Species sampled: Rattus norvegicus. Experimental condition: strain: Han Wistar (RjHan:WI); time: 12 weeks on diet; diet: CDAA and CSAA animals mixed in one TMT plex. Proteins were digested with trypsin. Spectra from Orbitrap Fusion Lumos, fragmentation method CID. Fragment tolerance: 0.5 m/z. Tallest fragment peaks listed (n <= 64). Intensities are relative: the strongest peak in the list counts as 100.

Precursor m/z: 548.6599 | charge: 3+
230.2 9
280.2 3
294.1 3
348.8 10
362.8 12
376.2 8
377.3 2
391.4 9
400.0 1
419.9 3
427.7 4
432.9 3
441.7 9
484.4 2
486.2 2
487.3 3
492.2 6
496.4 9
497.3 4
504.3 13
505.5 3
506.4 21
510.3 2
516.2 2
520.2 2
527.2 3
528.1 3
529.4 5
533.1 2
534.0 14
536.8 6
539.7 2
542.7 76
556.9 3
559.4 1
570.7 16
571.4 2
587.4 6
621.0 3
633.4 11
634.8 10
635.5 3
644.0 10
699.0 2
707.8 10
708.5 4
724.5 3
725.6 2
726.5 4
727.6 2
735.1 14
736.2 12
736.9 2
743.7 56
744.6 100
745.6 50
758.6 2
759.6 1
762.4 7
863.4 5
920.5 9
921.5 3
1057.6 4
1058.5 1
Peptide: (tmt)-K(tmt)HGTEEQK(tmt)
Posterior probability: 0.99
Modified residues: a TMT 6/10/11-plex tag on the N-terminus, a TMT 6/10/11-plex tag on K1 and a TMT 6/10/11-plex tag on K8
Elemental formula: C63[13C]12H125N16[15N]3O21
Precursor mass error: -2.0 ppm
Bonds covered: 7 of 7
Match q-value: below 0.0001
Taxon: Rattus norvegicus
Observed mass: 1642.958 Da
Stretches of unproven order: none
Interpreted peaks:
376.2: y1
504.3: y2
633.4: y3
762.4: y4
863.4: y5
920.5: y6
1057.6: y7
529.4: y7++
587.4: b1
724.5: b2
362.8: b2++
391.4: b3++
441.7: b4++
506.4: b5++
570.7: b6++
634.8: b7++
487.3: y2-NH3
542.7: precursor-H2O+++
377.3: y1 13C
505.5: y2 13C
725.6: b2 13C
921.5: y6 13C
1058.5: y7 13C